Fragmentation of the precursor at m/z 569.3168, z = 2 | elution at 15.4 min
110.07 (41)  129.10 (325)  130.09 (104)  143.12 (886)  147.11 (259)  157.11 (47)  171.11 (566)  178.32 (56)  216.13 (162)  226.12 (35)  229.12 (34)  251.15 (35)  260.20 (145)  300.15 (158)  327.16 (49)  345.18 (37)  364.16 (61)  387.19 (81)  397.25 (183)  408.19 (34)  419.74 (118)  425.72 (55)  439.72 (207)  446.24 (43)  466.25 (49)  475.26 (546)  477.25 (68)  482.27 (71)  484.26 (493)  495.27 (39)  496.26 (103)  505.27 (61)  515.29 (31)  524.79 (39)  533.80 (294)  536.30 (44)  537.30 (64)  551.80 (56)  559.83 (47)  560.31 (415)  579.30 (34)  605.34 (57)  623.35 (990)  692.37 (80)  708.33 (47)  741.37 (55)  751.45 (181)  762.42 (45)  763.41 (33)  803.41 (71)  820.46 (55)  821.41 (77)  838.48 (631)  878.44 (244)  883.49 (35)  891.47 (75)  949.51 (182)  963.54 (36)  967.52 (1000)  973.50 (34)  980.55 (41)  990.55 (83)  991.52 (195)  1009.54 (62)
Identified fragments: {"Imm-H": 110.07, "y1-H2O": 129.10, "y1-NH3": 130.09, "a2": 143.12, "y1": 147.11, "b2": 171.11, "internal SK": 216.13, "internal VE": 229.12, "internal HL": 251.15, "y2": 260.20, "b3": 300.15, "internal ESK-H2O": 327.16, "internal ESK": 345.18, "internal PEH": 364.16, "b4": 387.19, "y3": 397.25, "y7^2": 419.74, "b8^2": 439.72, "y8-H2O^2": 475.26, "internal PEHL": 477.25, "y8^2": 484.26, "b9^2": 496.26, "b5": 515.29, "y9-H2O^2": 524.79, "y9^2": 533.80, "parent-H2O^2": 560.31, "y5-H2O": 605.34, "y5": 623.35, "b7": 741.37, "y6": 751.45, "y7-H2O": 820.46, "y7": 838.48, "b8": 878.44, "y8-H2O": 949.51, "y8": 967.52, "b9-H2O": 973.50, "b9": 991.52}
Sequence: AVESKPEHLK
ID confidence: toss-up
Close rivals: AVESKPEHIK, toss-up
Observed mass: 1136.619 Da

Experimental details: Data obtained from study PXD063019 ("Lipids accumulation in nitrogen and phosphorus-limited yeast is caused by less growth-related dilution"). Organisms in this study: Yarrowia lipolytica and Rhodotorula toruloides. Experimental condition: strain: IFO0880; material: cells; method: label-free data-dependent acquisition, Orbitrap Fusion Lumos. For digestion, trypsin was used. For these spectra the fragmentation method was HCD.